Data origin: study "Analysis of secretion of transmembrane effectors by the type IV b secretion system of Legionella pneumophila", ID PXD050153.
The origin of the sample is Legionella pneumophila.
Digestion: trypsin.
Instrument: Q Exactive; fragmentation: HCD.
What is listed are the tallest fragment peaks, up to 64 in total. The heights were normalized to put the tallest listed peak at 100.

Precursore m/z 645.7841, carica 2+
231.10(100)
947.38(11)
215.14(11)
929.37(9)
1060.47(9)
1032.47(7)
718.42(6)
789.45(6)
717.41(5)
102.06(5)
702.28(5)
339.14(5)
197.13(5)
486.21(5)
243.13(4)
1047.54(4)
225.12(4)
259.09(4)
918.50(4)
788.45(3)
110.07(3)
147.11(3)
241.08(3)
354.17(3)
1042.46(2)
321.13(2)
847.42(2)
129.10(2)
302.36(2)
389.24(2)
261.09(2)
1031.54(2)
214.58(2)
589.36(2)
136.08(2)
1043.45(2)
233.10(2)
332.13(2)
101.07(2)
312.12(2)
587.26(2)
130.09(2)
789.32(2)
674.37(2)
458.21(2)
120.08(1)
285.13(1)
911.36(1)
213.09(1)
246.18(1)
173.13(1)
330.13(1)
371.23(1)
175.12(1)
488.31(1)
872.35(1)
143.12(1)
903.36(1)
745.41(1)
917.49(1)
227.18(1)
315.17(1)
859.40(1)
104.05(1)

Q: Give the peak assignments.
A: 110.07 = immonium H, 120.08 = immonium F, 213.09 = y2-18, 231.10 = y2, 285.13 = internal HF, 321.13 = b3-18, 339.14 = b3, 458.21 = a4, 486.21 = b4, 587.26 = b5, 702.28 = b6, 789.32 = b7, 872.35 = b8-18, 929.37 = b9-18, 947.38 = b9, 1032.47 = a10, 1042.46 = b10-18, 1043.45 = b10-17, 1060.47 = b10

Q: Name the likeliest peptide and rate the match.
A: NSHFTDSTGLPD
Probability: 0.99

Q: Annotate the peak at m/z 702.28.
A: The signal at m/z 702.28 is annotated b6: the first 6 residues (NSHFTD), charge 1+.

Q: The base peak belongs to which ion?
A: The ion y2 gives the peak at m/z 231.10; it corresponds to the last 2 residues (PD), charge 1+.